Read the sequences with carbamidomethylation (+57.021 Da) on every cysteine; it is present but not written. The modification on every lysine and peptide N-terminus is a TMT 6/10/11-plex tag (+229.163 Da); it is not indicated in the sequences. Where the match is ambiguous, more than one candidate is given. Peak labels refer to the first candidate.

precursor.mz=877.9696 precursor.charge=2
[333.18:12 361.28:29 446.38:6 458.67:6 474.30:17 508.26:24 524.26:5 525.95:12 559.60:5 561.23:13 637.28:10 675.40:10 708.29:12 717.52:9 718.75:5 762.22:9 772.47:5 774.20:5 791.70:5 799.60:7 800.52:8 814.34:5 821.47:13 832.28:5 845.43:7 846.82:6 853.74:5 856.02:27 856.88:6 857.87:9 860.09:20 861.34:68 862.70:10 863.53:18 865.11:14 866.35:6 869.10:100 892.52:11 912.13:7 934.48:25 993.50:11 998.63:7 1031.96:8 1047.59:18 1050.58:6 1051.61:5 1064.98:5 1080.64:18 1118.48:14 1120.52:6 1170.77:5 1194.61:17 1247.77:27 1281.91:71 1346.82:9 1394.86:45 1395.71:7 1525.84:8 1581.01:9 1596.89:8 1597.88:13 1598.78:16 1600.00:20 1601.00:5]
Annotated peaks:
- y4, 508.26
- y5 +E, 637.28
- y6 +A, 708.29
- y7 +I, 821.47
- y8 +A, 892.52
- y9 +T, 993.50
- y10 +S, 1080.64
- y11 +N, 1194.61
- y12 +S, 1281.91
- y13 +I, 1394.86
- b1 +M, 361.28
- b2 +I, 474.30
- b3 +S, 561.23
- b4 +N, 675.40
- b5 +S, 762.22
- b6 +T, 863.53
- b7 +A, 934.48
- b8 +I, 1047.59
- b9 +A, 1118.48
- b10 +E, 1247.77
- b11 +V, 1346.82
- b13 +FS, 1581.01
- b6-H2O, 845.43
- a1, 333.18
- a2, 446.38
- prec-H2O²⁺, 869.10
- y13 13C, 1395.71
Ranked matches:
1. MISNSTAIAEVFSR (confidence 99%)
PTMs: only the fixed ones | Elemental formula: C73[13C]4H128N19[15N]O24S | Calculated mass: 1753.9236 Da | Matched intensity: 60% | Cleavages seen: 12 of 13 | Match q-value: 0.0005 | Source protein: Tubulin alpha chain (PAPYR_3322, A0ABQ8UMB2) | Location: 377-390 | Cleavage: one end was not made by the enzyme

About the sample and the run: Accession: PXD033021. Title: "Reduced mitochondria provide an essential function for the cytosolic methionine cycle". Taxon: Paratrimastix pyriformis. The sample: material: cells; tmt channels: differential centrifugation subcellular fractions (LOPIT). The protease here was trypsin. Run on Orbitrap Fusion, fragmented with CID. MS2 resolution: low (0.5 m/z tolerance).